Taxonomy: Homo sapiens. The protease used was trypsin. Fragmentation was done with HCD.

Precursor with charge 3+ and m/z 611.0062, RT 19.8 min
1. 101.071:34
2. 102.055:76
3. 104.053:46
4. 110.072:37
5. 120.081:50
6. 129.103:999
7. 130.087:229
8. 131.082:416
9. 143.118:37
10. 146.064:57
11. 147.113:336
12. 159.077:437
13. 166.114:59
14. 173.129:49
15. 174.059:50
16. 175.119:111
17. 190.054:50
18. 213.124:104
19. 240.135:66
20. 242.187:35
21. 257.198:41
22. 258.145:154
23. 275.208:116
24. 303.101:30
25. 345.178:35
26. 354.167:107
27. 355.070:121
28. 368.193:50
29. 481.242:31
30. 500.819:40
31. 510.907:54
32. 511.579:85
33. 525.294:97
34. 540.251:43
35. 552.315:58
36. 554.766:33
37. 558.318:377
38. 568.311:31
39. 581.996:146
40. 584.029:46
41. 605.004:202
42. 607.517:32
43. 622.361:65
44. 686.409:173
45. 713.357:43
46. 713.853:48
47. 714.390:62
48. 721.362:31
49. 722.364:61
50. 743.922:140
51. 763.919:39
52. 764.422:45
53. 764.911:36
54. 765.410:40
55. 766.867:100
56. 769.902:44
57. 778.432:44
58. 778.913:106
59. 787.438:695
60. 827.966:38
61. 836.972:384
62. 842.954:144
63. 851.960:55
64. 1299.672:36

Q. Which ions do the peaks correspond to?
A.
mz,ion
129.103,y1-H2O
787.438,y13++
159.077,b2
131.082,a2
836.972,y14++
558.318,y14+++
147.113,y1
130.087,y1-NH3
605.004,p-H2O+++
686.409,y11++
258.145,b3
581.996,y15+++
842.954,b15++
743.922,y12++
275.208,y2
778.913,b14++
525.294,y13+++
240.135,b3-H2O
622.361,y10++
722.364,b13++
713.853,b13-NH3++
778.432,y13-H2O++
769.902,b14-H2O++
713.357,b13-H2O++
257.198,y2-H2O
500.819,y8++
827.966,y14-H2O++
345.178,b4
242.187,int LK
101.071,Imm-Q

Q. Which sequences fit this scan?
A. SAVSDKQDRLNQTLKK - 0.99